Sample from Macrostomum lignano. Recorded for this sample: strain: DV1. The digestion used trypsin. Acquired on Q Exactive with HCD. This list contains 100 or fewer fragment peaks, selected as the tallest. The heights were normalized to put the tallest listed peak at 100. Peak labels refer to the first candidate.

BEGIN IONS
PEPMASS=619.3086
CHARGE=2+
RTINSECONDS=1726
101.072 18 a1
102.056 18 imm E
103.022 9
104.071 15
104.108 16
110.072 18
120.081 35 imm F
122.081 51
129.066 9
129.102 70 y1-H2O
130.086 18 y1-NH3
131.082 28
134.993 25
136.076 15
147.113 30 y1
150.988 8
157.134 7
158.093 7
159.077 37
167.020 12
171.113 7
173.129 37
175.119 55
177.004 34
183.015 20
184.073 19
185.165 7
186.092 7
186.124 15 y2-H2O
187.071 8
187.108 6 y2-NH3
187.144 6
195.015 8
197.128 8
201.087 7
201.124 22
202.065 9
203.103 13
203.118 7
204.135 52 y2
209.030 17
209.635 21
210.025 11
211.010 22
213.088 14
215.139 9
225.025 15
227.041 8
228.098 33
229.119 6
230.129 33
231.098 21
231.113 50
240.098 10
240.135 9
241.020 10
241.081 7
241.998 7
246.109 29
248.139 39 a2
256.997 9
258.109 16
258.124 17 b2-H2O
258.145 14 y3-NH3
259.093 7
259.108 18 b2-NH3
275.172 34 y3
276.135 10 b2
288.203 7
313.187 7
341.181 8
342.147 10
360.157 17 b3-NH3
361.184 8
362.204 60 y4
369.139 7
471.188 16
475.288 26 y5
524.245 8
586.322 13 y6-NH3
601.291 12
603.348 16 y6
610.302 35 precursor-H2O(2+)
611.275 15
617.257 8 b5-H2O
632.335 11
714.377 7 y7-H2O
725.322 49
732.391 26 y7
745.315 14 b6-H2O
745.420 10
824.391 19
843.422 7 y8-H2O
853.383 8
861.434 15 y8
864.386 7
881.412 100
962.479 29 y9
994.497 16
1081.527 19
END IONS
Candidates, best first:
#1 QFTEEQLSAGK - 0.99
Molecular formula: C53H84N14O20
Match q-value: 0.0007
Observed mass: 1236.603 Da
Residues the ladder does not order: Q1-F2